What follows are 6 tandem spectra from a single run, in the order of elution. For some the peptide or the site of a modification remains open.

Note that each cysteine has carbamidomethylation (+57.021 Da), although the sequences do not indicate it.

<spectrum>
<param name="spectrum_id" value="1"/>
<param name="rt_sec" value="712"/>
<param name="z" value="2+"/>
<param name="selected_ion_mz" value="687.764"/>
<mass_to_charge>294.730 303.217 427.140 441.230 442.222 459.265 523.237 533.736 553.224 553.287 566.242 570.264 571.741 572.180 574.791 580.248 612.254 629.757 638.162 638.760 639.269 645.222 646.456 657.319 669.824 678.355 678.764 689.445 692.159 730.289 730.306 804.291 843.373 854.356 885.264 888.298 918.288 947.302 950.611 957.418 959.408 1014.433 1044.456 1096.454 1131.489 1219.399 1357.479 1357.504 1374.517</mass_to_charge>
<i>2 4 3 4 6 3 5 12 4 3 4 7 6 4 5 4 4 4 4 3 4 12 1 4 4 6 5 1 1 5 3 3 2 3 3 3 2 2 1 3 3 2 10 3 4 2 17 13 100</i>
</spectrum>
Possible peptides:
* Y[+79.9663]SSNLCEHER: 0.98
Bond coverage: 6 of 9 | Observed mass: 1373.513 Da
Explained peaks: 566.242 = y9²⁺ | 570.264 = y4 | 638.760 = prec-H3PO4²⁺ | 645.222 = b5 | 678.764 = prec-H2O²⁺ | 730.289 = y5 | 843.373 = y6 | 957.418 = y7 | 1044.456 = y8 | 1131.489 = y9 | 1374.517 = prec

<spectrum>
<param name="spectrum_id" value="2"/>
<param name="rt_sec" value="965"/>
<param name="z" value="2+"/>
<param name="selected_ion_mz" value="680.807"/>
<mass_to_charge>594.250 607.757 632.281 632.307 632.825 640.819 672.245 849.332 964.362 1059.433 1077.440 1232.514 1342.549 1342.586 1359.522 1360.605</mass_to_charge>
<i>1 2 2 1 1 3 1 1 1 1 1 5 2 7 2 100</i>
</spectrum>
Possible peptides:
* GREY[+79.9663]GYASLHK: 0.45
* GREYGY[+79.9663]ASLHK: 0.40
The fragments leave the site open.
Observed mass: 1359.599 Da
Explained peaks, taking the likeliest candidate: 607.757 = b10²⁺ | 964.362 = b8 | 1059.433 = b9-H2O | 1077.440 = b9 | 1360.605 = prec

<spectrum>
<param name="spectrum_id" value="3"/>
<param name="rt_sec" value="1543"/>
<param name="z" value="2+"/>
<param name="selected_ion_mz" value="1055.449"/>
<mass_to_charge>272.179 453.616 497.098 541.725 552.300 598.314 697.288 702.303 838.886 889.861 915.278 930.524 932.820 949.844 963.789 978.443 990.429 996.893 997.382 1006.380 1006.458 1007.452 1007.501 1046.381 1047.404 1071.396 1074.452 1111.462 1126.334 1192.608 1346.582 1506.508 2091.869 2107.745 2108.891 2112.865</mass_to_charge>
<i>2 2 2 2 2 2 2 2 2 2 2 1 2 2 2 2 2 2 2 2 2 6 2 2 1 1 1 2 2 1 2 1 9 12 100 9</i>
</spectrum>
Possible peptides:
* KDNQESSDAELSSS[+79.9663]EYIK: 0.20
* KDNQESSDAELSS[+79.9663]SEYIK: 0.15
* KDNQESSDAELS[+79.9663]SSEYIK: 0.15
* something else: 0.50
The fragments leave the site open.
Observed mass: 2108.883 Da
Explained peaks, taking the likeliest candidate: 552.300 = y4 | 702.303 = b6 | 1006.458 = y8

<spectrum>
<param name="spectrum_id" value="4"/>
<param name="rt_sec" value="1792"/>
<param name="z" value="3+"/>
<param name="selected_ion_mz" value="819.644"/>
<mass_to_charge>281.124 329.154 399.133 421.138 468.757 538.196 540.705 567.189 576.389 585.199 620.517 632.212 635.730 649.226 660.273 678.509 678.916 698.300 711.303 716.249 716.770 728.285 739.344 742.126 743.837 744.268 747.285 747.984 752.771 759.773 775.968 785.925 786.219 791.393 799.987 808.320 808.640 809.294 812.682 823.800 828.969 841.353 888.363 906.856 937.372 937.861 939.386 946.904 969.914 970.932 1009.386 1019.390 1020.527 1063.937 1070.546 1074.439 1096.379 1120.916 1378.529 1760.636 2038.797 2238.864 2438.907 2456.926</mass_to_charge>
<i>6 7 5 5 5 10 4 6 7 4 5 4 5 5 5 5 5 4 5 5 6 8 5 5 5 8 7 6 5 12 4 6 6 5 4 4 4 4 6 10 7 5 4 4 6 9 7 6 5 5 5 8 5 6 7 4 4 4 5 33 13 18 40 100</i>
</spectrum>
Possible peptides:
* SMDSYLNQSY[+79.9663]GMDNHSGGGGGSR: 0.40
* SMDSYLNQSYGMDNHS[+79.9663]GGGGGSR: 0.35
* SMDSYLNQSYGMDNHSGGGGGS[+79.9663]R: 0.15
The fragments leave the site open.
Observed mass: 2455.910 Da
Explained peaks, taking the likeliest candidate: 421.138 = b4 | 716.249 = y14²⁺ | 759.773 = y15²⁺ | 823.800 = y16²⁺ | 937.372 = y18²⁺ | 939.386 = b8 | 1009.386 = b9-NH3 | 1760.636 = y17 | 2238.864 = y21 | 2456.926 = prec

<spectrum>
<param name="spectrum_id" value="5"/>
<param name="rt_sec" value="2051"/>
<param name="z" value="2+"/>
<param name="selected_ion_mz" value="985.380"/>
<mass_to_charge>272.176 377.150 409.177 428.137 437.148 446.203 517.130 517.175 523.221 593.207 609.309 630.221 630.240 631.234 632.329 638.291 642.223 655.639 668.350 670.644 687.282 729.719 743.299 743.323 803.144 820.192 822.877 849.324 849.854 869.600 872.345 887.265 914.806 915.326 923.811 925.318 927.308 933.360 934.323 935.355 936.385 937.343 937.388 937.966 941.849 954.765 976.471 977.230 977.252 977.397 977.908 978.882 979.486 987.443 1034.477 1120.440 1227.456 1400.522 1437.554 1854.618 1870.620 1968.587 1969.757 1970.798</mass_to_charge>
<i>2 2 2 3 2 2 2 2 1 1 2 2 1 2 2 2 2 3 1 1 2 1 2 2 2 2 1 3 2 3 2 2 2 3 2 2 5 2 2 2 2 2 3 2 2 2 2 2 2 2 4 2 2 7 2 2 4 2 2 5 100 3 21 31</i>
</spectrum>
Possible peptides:
* DASMQDSDTFEIY[+79.9663]DPR: 0.90
Bond coverage: 5 of 15 | Observed mass: 1968.745 Da
Explained peaks: 272.176 = y2 | 630.221 = y4 | 743.323 = y5 | 872.345 = y6 | 934.323 = b9-NH3 | 936.385 = prec-H3PO4²⁺ | 1227.456 = b11 | 1437.554 = y11 | 1969.757 = prec

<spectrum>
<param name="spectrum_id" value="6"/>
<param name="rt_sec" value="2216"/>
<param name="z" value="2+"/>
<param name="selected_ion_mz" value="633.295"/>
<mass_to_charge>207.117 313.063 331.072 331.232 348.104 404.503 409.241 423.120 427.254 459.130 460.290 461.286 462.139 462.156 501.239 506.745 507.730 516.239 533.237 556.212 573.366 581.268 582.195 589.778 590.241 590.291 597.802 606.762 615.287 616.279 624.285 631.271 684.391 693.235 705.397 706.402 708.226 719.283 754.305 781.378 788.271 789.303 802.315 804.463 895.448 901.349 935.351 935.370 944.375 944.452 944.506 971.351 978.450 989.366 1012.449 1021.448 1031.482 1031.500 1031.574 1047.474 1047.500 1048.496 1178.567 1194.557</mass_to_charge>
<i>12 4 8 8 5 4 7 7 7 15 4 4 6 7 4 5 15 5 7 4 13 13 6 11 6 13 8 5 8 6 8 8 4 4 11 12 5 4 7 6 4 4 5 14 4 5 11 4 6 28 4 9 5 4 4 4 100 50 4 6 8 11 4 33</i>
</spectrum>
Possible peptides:
* SFSY[+79.9663]QLEALK: 0.99
Bond coverage: 5 of 9 | Observed mass: 1264.575 Da
Explained peaks: 207.117 = a2 | 331.232 = y3 | 427.254 = int LEAL | 459.130 = int SY[+79.9663]Q | 507.730 = y8-NH3²⁺ | 516.239 = y8²⁺ | 573.366 = y5 | 581.268 = y9-NH3²⁺ | 589.778 = y9²⁺ | 624.285 = prec-H2O²⁺ | 684.391 = y6-NH3 | 693.235 = b5 | 935.351 = b7 | 944.452 = y7 | 989.366 = b8-NH3 | 1031.482 = y8 | 1178.567 = y9

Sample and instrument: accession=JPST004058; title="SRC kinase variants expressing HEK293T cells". Sample source (organism): Homo sapiens. The sample: strain: HEK293T; material: cell lysate; extract: TiO2 phosphopeptide enrichment. Protein digestion was performed with trypsin.